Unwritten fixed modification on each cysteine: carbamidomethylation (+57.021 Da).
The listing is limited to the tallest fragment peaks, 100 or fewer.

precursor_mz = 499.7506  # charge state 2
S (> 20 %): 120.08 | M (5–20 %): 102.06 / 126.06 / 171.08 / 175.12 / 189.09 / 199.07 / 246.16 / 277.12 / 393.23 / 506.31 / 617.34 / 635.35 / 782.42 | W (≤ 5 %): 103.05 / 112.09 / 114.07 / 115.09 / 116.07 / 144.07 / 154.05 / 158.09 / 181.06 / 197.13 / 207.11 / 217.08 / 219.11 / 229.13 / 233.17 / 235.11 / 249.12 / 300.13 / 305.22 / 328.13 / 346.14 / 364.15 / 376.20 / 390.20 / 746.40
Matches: {"ESFELFAR": "99%"}
PTMs: none
Formula: C46H67N11O14
Calculated monoisotopic mass: 997.4869 Da
Precursor error: -0.2 ppm
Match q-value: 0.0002
Neutral mass: 997.487 Da
Peak annotations:
102.06: a1
112.09: imm. R-NH3
120.08: imm. F
158.09: y1-NH3
175.12: y1
189.09: a2
199.07: b2-H2O
207.11: internal SF-CO
217.08: b2
219.11: internal FA
229.13: y2-NH3
235.11: internal SF
246.16: y2
249.12: internal FE-CO
277.12: internal FE
346.14: b3-H2O
364.15: b3
376.20: y3-NH3
390.20: internal FEL
393.23: y3
506.31: y4
617.34: y5-H2O
635.35: y5
782.42: y6

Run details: Organism: Cupriavidus necator H16. The sample: strain: Re2058/pCB113 (derived from H16); material: promoter pull-down eluate from crude protein extract; medium: mineral salts medium with canola oil and urea; treatment: promoter DNA pull-down. Protein cleavage by trypsin. Instrument for these spectra: Q Exactive HF. Fragment m/z values are singly charged equivalents where a charge could be assigned, and as recorded otherwise.